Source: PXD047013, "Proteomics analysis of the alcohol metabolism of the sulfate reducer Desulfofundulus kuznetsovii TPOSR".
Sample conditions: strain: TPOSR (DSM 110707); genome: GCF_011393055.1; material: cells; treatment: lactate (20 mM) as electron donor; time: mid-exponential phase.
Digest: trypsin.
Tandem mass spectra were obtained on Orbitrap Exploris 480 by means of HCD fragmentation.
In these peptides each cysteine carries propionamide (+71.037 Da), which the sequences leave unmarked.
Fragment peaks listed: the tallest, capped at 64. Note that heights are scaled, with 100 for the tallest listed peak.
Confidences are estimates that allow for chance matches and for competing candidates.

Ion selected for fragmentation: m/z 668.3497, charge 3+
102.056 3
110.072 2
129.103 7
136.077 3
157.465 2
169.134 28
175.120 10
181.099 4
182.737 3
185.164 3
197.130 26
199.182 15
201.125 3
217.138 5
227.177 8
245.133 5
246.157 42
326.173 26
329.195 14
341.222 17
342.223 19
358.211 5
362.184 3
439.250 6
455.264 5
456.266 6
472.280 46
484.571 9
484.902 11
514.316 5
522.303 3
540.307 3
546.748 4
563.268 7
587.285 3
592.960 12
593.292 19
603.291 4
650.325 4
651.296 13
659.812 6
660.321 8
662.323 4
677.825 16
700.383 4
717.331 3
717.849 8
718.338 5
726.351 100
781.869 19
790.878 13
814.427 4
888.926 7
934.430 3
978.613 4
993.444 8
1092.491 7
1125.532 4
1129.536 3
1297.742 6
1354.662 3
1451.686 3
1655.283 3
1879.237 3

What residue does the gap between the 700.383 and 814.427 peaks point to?
The step is 114.044; asparagine (N) has residue mass 114.043 and matches it.

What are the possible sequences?
1. LLPVEPPEGQENGEGKPGR (confidence 99%)

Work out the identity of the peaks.
175.120 -> y1, 329.195 -> y3, 514.316 -> y5, 700.383 -> y7, 814.427 -> y8, 1354.662 -> y13, 677.825 -> y13^2, 1451.686 -> y14, 726.351 -> y14^2, 790.878 -> y15^2, 888.926 -> y17^2, 592.960 -> y17^3, 227.177 -> b2, 717.331 -> y14-H2O^2, 717.849 -> y14-NH3^2, 781.869 -> y15-H2O^2, 199.182 -> a2, 326.173 -> int(PVE), 102.056 -> imm(E), 593.292 -> y17^3+i